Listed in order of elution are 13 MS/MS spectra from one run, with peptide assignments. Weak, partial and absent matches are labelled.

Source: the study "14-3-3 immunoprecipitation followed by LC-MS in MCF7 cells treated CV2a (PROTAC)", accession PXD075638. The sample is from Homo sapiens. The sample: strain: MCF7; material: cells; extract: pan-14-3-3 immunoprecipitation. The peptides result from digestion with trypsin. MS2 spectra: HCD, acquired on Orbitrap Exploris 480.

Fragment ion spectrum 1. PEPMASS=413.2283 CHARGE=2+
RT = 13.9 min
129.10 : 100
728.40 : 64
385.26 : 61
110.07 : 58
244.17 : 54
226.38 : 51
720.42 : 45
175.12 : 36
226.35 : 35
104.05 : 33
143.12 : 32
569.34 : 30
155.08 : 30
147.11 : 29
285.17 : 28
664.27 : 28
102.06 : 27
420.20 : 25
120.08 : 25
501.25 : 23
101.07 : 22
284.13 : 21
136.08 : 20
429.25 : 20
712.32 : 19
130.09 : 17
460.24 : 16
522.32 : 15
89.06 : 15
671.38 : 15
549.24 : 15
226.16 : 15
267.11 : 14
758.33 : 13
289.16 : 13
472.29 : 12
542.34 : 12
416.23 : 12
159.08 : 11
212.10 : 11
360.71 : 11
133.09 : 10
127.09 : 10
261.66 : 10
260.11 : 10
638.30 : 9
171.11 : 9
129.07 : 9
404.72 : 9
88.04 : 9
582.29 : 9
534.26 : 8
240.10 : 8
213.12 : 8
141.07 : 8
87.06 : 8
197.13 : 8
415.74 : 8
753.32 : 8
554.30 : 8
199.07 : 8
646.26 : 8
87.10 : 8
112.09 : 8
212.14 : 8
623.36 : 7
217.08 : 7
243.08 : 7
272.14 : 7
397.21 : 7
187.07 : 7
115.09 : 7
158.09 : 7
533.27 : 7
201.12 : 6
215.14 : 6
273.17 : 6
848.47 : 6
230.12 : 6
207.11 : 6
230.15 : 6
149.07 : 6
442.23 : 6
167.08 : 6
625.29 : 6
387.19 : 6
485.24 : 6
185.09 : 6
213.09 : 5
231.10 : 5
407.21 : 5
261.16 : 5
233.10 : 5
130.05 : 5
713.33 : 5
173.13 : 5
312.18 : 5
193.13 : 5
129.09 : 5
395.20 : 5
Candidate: PGELGGAPK [0.99]
Precursor error: +3.4 ppm; Share of listed intensity explained: 28%; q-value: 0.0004; Protein: Insulin receptor substrate 1 (IRS1, P35568)
Identified fragments:
mz,ion
147.11,y1
244.17,y2
429.25,y5
542.34,y6
671.38,y7
728.40,y8
155.08,b2
284.13,b3
397.21,b4
582.29,b7
129.10,y1-H2O
130.09,y1-NH3
226.16,y2-H2O
127.09,a2
554.30,a7
102.06,imm. E

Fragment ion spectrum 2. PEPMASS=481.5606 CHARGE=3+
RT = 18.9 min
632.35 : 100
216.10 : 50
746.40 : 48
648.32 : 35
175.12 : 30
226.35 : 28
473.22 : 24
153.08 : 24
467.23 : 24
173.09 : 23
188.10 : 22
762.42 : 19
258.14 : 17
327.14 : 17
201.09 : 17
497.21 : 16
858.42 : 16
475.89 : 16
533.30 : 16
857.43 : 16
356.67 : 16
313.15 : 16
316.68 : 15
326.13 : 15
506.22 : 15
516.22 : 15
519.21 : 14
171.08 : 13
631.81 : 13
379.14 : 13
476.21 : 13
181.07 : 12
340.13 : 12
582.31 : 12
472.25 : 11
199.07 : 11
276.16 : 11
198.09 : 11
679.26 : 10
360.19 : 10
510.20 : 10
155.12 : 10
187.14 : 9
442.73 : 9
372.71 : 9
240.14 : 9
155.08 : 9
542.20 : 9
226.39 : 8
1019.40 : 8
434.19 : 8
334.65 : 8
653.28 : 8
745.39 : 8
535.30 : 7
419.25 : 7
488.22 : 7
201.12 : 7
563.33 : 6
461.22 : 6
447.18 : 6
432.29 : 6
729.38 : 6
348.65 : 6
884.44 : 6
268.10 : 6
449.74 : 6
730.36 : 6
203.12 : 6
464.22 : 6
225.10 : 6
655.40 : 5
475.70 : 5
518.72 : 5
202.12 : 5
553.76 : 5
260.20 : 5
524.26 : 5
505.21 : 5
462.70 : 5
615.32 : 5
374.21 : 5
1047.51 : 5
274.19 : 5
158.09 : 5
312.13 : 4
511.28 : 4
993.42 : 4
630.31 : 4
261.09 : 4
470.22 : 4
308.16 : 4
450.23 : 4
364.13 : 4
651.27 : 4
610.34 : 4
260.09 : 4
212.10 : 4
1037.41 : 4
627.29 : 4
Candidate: (carb)-HSQYHVDGSLEK [0.85]
Precursor error: +0.9 ppm; Share of listed intensity explained: 25%; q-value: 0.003; Protein: Serine/threonine-protein phosphatase PGAM5, mitochondrial (PGAM5, Q96HS1)
Identified fragments:
mz,ion
276.16,y2
533.30,y5
648.32,y6
884.44,y8
442.73,y8++
1047.51,y9
524.26,y9++
631.81,y11++
181.07,b1
268.10,b2
348.65,b5++
258.14,y2-H2O
630.31,y6-H2O
729.38,y7-H2O
730.36,y7-NH3
379.14,b3-NH3
542.20,b4-NH3
679.26,b5-NH3
340.13,b5-NH3++
447.18,b7-NH3++
475.70,b8-NH3++
1037.41,b9-NH3
518.72,b9-H2O++
519.21,b9-NH3++
153.08,a1
475.89,parent-NH3+++
260.09,internal DGS
516.22,internal SQYH

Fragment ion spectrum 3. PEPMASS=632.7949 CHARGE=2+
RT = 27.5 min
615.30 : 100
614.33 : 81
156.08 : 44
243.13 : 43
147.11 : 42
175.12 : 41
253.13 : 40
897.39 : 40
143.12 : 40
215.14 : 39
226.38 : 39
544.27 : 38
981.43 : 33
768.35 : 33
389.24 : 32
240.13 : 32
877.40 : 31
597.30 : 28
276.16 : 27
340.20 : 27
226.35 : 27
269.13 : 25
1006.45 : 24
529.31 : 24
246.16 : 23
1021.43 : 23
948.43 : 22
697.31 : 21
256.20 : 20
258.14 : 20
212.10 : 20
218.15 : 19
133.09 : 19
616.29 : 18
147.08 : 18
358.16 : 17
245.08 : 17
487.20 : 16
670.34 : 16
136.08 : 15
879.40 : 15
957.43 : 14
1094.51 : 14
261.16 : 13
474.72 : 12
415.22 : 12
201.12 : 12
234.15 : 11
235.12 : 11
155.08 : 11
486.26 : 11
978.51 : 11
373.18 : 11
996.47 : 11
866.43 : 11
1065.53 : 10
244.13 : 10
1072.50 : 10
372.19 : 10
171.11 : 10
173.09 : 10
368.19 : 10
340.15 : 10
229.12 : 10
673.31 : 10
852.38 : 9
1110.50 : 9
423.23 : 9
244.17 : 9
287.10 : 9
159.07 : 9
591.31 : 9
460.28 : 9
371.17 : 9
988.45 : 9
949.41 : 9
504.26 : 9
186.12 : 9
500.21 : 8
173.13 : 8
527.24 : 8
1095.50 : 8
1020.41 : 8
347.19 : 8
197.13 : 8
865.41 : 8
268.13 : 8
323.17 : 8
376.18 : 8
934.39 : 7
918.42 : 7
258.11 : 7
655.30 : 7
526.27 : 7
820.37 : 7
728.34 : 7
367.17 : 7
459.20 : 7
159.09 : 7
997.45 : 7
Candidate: GPNVEAGC(cam)LNPH [0.90]
Precursor error: +6.8 ppm; Share of listed intensity explained: 14%; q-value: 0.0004; Protein: Extracellular sulfatase Sulf-2 (SULF2, Q8IWU5)
Identified fragments:
mz,ion
156.08,y1
253.13,y2
697.31,y6
768.35,y7
897.39,y8
996.47,y9
1110.50,y10
155.08,b2
269.13,b3
368.19,b4
235.12,y2-H2O

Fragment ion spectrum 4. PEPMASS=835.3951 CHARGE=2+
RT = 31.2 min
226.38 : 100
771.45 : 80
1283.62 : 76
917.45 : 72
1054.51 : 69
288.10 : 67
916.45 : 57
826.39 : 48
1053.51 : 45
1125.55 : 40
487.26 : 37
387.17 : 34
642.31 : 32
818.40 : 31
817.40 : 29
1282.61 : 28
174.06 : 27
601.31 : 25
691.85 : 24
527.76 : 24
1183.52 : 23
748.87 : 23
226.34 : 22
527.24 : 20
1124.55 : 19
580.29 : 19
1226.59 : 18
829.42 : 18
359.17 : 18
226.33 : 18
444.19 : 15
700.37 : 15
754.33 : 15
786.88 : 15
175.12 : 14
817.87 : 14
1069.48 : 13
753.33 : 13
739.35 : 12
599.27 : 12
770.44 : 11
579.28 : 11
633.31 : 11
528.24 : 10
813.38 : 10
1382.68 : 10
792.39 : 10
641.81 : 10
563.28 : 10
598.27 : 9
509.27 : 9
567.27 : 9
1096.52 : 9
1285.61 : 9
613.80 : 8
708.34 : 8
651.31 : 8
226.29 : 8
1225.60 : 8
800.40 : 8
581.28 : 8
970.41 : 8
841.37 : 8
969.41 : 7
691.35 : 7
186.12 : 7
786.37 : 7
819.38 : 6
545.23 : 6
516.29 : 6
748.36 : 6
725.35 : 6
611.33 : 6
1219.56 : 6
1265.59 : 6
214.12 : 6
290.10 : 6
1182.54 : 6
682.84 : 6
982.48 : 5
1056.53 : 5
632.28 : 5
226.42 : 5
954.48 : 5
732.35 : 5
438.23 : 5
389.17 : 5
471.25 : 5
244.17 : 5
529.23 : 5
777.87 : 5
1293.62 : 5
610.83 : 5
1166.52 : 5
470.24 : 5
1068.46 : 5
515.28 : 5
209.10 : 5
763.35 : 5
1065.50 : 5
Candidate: (carb)-MNVGTAHSEVNPNTR [0.80]
Identified fragments:
mz,ion
175.12,y1
487.26,y4
601.31,y5
700.37,y6
829.42,y7
916.45,y8
1053.51,y9
1124.55,y10
1225.60,y11
1282.61,y12
641.81,y12++
691.35,y13++
754.33,b7
841.37,b8
970.41,b9
1069.48,b10
1183.52,b11
470.24,y4-NH3
1265.59,y12-NH3
739.35,y14-H2O++
599.27,b6-H2O
632.28,b12-NH3++
826.39,parent-H2O++

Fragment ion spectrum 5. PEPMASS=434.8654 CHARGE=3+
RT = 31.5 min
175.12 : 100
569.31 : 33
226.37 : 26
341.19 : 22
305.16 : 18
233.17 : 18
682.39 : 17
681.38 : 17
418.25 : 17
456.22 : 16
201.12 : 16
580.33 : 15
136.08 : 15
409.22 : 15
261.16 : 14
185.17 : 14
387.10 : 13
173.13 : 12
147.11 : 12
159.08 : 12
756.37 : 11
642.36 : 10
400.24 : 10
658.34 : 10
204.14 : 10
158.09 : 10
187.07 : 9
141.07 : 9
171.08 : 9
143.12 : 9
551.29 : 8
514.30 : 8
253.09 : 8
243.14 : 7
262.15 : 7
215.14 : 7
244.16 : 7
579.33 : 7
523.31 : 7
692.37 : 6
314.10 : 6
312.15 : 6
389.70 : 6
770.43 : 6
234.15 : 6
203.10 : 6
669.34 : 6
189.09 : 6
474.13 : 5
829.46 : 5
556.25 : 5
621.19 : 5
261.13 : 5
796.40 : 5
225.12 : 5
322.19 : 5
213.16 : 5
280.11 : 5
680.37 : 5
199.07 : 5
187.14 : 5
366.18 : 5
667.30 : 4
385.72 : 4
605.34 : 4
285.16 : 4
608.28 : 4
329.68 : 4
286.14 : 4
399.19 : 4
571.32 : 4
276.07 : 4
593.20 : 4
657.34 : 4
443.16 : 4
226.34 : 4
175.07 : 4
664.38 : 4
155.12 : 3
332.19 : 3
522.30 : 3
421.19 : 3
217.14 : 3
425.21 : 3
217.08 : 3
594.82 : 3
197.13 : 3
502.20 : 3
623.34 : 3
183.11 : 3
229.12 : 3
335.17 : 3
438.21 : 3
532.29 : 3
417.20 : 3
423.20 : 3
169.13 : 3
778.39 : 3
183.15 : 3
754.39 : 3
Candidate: SED(-h2o)C(cam)FILDHGK [0.45]; else SE(-h2o)DC(cam)FILDHGK [0.35]; else S(-h2o)EDC(cam)FILDHGK [0.10]
The fragments leave the site open.
Identified fragments, taking the likeliest candidate:
mz,ion
147.11,y1
204.14,y2
341.19,y3
456.22,y4
569.31,y5
285.16,y5++
682.39,y6
829.46,y7
608.28,y10++
217.08,b2
314.10,b3
474.13,b4
621.19,b5
438.21,y4-H2O
551.29,y5-H2O
664.38,y6-H2O
199.07,b2-H2O
189.09,a2
593.20,a5
366.18,internal LDH
387.10,internal ED(-h2o)C(cam)
423.20,internal LDHG

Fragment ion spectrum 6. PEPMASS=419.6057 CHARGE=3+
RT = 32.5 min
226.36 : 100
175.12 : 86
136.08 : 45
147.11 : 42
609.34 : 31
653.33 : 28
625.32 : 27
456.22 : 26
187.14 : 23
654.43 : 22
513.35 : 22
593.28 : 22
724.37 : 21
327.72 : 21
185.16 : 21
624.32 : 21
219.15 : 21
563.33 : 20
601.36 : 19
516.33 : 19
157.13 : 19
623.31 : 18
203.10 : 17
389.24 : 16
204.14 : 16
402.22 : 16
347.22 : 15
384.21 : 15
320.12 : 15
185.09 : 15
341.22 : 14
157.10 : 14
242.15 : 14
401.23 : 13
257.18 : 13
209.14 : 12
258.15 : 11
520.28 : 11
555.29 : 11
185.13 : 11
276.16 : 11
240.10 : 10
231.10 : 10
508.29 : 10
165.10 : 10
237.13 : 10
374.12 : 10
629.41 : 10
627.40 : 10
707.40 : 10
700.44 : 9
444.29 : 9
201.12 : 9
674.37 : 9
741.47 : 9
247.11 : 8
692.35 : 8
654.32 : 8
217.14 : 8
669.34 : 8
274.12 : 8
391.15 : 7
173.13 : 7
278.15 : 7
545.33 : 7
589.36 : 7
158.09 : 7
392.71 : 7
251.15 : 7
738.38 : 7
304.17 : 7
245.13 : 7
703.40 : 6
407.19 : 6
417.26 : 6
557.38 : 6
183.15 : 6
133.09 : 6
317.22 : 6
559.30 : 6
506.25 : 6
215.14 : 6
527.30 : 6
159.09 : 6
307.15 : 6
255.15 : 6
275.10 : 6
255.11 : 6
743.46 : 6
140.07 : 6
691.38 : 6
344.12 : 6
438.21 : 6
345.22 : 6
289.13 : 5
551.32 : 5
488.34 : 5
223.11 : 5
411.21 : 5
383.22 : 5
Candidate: RFLVLNPIKR selected as M+1 [0.75]
Identified fragments:
mz,ion
175.12,y1
513.35,y4
257.18,y4++
627.40,y5
417.26,b3
516.33,b4
629.41,b5
743.46,b6
158.09,y1-NH3
488.34,a4

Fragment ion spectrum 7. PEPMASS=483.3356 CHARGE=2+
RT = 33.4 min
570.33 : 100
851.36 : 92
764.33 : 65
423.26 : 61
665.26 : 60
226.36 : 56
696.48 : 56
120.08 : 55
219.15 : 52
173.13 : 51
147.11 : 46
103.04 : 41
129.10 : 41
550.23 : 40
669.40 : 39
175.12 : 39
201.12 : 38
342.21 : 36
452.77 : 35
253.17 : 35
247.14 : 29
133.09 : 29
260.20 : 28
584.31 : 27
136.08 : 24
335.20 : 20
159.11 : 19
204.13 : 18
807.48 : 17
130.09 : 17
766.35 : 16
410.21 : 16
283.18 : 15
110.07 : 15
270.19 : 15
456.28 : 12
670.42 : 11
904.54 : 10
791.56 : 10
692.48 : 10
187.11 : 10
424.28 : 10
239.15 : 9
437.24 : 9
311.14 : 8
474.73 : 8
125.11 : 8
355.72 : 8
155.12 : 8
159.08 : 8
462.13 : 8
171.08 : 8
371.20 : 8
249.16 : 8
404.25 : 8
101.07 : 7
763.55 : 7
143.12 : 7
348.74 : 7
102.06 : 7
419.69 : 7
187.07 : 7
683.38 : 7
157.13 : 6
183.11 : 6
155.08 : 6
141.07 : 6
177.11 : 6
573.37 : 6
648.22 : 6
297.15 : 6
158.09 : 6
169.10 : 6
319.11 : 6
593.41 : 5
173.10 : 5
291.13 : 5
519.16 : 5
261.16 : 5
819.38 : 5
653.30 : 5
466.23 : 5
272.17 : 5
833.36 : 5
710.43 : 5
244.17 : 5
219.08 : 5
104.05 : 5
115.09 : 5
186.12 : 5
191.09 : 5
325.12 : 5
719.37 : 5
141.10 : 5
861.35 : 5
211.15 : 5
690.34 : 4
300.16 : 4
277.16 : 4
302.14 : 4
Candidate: unknown

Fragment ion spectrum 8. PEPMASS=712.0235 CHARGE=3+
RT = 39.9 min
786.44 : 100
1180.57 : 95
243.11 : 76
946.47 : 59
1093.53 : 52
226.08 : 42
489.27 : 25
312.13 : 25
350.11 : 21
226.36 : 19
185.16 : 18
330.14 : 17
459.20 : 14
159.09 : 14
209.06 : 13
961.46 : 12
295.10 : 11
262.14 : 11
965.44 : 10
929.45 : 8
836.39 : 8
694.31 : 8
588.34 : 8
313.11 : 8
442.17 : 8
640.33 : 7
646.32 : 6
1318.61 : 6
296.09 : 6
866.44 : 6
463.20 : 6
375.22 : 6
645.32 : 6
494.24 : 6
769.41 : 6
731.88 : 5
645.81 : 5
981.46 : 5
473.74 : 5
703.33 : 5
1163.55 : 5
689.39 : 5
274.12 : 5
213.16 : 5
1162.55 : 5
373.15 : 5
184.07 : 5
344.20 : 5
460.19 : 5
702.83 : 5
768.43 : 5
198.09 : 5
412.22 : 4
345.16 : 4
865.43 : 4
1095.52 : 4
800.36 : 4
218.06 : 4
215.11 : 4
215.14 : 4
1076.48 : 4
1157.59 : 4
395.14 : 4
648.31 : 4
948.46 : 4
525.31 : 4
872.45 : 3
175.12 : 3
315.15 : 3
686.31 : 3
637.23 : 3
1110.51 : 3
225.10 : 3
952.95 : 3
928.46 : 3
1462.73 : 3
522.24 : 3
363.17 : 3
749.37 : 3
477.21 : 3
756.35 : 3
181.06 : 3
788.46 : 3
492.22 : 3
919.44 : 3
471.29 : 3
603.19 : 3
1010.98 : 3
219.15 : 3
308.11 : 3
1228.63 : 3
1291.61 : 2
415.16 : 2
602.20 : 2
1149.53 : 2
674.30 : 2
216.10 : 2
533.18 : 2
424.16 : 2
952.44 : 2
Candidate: unidentified

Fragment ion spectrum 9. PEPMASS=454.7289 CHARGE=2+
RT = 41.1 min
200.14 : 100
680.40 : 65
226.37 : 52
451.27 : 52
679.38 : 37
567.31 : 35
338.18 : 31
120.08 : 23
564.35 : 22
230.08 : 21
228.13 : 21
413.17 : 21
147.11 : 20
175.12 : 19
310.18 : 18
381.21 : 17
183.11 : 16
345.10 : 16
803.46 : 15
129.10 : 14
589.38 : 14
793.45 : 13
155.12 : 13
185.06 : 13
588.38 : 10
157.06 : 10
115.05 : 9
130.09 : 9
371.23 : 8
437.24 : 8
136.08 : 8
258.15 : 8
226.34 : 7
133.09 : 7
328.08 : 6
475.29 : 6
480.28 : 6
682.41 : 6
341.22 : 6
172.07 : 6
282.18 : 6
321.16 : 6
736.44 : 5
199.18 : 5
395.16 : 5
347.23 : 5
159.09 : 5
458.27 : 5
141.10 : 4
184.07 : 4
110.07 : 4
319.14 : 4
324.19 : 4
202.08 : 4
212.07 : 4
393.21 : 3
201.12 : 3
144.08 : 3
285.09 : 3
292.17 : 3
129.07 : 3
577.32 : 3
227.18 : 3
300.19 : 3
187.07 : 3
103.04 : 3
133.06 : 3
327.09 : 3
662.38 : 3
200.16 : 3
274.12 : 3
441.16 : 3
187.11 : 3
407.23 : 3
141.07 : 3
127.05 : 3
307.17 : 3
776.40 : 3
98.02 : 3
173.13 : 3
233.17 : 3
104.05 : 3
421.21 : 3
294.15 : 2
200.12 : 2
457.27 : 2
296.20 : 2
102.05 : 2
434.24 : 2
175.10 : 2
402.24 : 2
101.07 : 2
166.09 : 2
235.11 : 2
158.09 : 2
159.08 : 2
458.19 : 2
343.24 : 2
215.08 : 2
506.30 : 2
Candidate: NN(deam)DLLYR [0.80]; else N(deam)NDLLYR [0.20]
The fragments leave the site open.
Identified fragments, taking the likeliest candidate:
mz,ion
175.12,y1
338.18,y2
451.27,y3
564.35,y4
679.38,y5
230.08,b2
345.10,b3
458.19,b4
158.09,y1-NH3
321.16,y2-NH3
434.24,y3-NH3
776.40,y6-H2O
212.07,b2-H2O
327.09,b3-H2O
328.08,b3-NH3
441.16,b4-NH3
202.08,a2
136.08,imm. Y

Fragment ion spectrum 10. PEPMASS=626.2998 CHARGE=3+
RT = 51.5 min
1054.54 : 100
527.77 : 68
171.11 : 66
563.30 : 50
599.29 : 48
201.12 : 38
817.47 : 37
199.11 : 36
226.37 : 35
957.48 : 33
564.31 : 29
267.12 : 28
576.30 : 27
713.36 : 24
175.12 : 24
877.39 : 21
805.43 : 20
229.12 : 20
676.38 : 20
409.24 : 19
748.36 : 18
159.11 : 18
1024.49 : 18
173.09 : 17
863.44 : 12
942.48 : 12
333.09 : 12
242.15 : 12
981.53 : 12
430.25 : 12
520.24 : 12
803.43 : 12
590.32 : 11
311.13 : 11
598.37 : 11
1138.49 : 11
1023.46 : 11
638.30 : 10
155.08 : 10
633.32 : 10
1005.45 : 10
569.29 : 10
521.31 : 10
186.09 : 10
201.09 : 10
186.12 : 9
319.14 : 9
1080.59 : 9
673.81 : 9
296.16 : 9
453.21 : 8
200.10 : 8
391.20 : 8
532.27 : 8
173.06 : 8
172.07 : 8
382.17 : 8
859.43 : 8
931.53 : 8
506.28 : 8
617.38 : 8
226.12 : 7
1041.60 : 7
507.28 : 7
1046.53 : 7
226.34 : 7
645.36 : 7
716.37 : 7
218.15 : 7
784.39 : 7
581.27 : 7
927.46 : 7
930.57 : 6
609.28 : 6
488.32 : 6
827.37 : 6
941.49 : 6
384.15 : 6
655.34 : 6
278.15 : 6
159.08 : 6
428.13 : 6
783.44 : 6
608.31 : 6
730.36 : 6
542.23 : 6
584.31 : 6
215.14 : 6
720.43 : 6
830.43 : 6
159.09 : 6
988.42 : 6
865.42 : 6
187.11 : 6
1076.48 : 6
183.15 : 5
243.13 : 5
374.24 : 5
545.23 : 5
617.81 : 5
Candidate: C(cam)GDLEEELKNVTN(deam)NLK [0.40]
Identified fragments:
mz,ion
374.24,y3
590.32,y5
803.43,y7
931.53,y8
716.37,y12++
830.43,y14++
333.09,b3

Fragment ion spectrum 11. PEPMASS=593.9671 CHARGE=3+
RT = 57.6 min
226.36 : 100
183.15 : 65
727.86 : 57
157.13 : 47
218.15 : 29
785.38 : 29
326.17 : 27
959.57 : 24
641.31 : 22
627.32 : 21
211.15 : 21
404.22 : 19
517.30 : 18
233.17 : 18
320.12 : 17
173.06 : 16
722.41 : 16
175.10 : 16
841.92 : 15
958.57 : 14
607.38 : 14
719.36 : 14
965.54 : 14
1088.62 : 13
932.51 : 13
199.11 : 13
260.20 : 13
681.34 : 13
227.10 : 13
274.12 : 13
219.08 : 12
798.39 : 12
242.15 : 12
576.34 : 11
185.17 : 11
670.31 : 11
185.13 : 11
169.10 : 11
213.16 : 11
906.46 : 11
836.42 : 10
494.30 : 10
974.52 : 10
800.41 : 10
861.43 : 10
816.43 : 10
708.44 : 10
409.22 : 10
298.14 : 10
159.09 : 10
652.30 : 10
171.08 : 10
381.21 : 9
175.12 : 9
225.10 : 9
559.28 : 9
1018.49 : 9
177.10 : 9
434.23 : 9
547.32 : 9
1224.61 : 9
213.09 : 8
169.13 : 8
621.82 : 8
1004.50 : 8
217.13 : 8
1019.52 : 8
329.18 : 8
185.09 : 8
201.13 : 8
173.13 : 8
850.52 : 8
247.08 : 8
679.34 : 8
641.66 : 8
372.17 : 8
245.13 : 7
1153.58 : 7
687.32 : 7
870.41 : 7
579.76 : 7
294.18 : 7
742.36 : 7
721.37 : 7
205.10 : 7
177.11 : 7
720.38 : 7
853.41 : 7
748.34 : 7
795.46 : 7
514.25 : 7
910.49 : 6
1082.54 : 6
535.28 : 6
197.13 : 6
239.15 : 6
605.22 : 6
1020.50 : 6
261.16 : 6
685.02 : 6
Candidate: PLDPDNYDKDLSFIK [0.99]
Precursor error: +3.8 ppm; Share of listed intensity explained: 27%; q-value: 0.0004; Protein: 6-phosphofructo-2-kinase/fructose-2,6-bisphosphatase 2 (PFKFB2, O60825)
Identified fragments:
mz,ion
260.20,y2
494.30,y4
607.38,y5
722.41,y6
850.52,y7
965.54,y8
621.82,y10++
679.34,y11++
727.86,y12++
785.38,y13++
841.92,y14++
211.15,b2
326.17,b3
652.30,b6
687.32,b12++
1224.61,y10-H2O
719.36,y12-NH3++
183.15,a2
605.22,internal PDNYD

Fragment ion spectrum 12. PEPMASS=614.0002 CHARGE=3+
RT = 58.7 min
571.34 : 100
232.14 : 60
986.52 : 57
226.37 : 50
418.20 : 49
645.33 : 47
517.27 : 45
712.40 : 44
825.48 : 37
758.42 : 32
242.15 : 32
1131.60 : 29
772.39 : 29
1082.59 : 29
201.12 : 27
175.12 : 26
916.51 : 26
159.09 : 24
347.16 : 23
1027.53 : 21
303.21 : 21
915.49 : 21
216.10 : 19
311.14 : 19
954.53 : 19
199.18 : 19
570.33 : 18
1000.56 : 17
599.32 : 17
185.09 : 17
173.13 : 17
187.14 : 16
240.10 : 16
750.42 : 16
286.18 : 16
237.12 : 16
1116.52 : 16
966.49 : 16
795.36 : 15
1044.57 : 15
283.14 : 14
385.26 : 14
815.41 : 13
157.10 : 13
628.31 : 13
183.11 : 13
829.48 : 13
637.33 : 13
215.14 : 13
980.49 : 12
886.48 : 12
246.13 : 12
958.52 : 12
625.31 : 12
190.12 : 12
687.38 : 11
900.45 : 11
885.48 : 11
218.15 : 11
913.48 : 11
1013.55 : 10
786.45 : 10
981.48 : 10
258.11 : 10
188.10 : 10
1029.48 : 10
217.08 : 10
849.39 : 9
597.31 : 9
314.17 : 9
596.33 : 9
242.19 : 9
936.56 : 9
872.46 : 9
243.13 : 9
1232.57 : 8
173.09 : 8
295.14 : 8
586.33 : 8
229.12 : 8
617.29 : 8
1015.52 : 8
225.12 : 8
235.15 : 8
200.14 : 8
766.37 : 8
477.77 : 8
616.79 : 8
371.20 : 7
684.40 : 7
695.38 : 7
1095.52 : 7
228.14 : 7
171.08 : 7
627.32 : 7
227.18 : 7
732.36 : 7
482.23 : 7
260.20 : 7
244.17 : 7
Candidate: KQNLDLLEQLQVAN(deam)GR [0.99]
Precursor error: -3.4 ppm; Share of listed intensity explained: 29%; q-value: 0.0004; Protein: TBC1 domain family member 1 (TBC1D1, Q86TI0)
Identified fragments:
mz,ion
175.12,y1
232.14,y2
347.16,y3
418.20,y4
517.27,y5
645.33,y6
758.42,y7
886.48,y8
1015.52,y9
599.32,b5
712.40,b6
825.48,b7
954.53,b8
477.77,b8++
1082.59,b9
628.31,y6-NH3
371.20,y7-NH3++
695.38,b6-NH3
684.40,a6

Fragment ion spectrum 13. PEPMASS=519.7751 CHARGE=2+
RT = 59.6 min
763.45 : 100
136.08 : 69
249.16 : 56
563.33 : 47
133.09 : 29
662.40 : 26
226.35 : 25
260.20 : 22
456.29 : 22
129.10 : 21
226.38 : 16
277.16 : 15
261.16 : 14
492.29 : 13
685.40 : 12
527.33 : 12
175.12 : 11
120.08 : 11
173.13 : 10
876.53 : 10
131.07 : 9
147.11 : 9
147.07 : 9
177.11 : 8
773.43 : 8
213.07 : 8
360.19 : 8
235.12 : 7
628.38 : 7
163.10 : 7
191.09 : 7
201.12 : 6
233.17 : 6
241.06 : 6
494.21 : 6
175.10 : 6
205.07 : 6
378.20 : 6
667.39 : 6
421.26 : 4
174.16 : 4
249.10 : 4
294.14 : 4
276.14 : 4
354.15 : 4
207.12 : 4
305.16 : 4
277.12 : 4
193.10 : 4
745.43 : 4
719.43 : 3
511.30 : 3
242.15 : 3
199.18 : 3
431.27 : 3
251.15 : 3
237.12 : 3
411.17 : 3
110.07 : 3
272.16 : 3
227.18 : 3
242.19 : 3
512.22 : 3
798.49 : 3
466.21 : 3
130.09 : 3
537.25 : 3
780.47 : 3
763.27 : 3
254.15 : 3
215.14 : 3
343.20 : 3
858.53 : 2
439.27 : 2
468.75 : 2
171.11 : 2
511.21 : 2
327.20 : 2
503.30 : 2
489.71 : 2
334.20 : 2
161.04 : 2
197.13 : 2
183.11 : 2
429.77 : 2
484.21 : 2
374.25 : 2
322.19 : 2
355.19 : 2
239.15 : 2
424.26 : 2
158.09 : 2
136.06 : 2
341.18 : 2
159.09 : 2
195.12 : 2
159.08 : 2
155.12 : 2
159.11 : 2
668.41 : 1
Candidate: C(pyrocam)PLGTAPALR [0.40]
Identified fragments:
mz,ion
175.12,y1
456.29,y4
527.33,y5
628.38,y6
685.40,y7
343.20,y7++
798.49,y8
241.06,b2
354.15,b3
411.17,b4
512.22,b5
158.09,y1-NH3
439.27,y4-NH3
667.39,y7-H2O
334.20,y7-H2O++
780.47,y8-H2O
494.21,b5-H2O
213.07,a2